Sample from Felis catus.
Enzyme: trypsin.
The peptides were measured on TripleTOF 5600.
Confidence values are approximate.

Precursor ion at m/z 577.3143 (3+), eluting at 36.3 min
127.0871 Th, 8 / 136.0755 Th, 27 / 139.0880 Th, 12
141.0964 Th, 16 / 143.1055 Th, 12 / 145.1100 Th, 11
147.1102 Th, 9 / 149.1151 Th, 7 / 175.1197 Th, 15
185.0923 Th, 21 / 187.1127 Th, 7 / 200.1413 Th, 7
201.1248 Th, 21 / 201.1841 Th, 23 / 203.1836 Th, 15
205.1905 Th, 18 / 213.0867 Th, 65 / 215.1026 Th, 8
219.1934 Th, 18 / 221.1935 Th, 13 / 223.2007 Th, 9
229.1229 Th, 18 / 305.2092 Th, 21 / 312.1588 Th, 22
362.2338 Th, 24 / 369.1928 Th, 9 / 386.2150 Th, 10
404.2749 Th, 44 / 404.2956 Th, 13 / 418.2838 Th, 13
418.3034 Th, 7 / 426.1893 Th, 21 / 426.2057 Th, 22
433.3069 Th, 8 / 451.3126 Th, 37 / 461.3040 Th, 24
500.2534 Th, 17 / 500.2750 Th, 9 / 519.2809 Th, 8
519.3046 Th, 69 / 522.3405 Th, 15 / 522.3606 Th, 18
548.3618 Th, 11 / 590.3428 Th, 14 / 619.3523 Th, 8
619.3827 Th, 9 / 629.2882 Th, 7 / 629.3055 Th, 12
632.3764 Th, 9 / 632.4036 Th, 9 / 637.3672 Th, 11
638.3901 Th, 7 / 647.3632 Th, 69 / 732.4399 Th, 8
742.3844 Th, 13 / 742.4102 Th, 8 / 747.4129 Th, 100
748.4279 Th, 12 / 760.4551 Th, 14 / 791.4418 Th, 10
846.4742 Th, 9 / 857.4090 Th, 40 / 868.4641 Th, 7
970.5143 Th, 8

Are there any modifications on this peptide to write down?
Yes, it has an iTRAQ 8-plex tag on the N-terminus.

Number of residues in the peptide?
13 amino acid residues.

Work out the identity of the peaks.
- 175.1197: y1
- 386.2150: y3
- 500.2534: y4
- 629.3055: y5
- 742.3844: y6
- 857.4090: y7
- 970.5143: y8
- 362.2338: b1
- 461.3040: b2
- 590.3428: b3
- 647.3632: b4
- 760.4551: b5
- 369.1928: y3-NH3
- 433.3069: a2

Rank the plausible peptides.
[+304.2054]-GVEGLIDIENPNR
Estimated probability: 99%
Other candidates: none found

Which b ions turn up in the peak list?
b1, b2, b3, b4 and b5.

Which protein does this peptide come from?
Casein kinase substrate phosphoprotein PP28 domain-containing protein (PDAP1, A0ABI7WC42), residues 185 to 197.

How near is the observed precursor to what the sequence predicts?
Taking 577.3177 as the calculated m/z, the error equals -5.9 ppm.